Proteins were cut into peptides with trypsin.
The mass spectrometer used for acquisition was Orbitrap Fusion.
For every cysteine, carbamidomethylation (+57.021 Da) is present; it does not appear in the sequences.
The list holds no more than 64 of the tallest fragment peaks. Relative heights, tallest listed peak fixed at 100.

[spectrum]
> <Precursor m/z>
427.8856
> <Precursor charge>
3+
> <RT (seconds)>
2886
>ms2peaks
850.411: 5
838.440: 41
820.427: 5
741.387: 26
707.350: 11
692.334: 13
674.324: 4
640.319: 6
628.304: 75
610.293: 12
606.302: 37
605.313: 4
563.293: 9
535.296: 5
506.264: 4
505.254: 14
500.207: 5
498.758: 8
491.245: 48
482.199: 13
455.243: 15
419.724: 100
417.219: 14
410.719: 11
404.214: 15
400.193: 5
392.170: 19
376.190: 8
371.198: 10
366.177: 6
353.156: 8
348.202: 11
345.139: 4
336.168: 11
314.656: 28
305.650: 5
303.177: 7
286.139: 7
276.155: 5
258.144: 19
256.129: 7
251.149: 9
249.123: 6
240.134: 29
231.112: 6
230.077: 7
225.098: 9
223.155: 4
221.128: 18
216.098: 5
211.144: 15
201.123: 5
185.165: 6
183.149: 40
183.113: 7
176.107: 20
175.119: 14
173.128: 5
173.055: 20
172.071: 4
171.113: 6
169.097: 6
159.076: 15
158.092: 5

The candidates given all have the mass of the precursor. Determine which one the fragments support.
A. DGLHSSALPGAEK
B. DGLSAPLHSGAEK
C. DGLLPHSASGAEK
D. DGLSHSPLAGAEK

Best fit: B
b and y ions that find a matching peak: 5 for A, 13 for B, 6 for C and 6 for D.

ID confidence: very high, 99%
Fragment matches: 159.076 (internal SA); 169.097 (internal AP); 171.113 (internal GL); 173.055 (b2); 173.128 (internal LS-CO); 183.113 (internal LS-H2O); 183.149 (internal PL-CO); 201.123 (internal LS); 211.144 (internal PL); 216.098 (internal SGA); 223.155 (internal LH-CO); 225.098 (internal HS); 251.149 (internal LH); 256.129 (internal SAP); 258.144 (a3); 276.155 (y2); 286.139 (b3); 305.650 (y6-H2O^2+); 314.656 (y6^2+); 345.139 (internal SGAE); 348.202 (internal PLH); 353.156 (internal HSGA); 371.198 (y7^2+); 404.214 (y4); 410.719 (y8-H2O^2+); 419.724 (y8^2+); 455.243 (y9^2+); 491.245 (y5); 498.758 (y10^2+); 563.293 (internal PLHSGA); 610.293 (y6-H2O); 628.304 (y6); 741.387 (y7); 820.427 (y8-H2O); 838.440 (y8)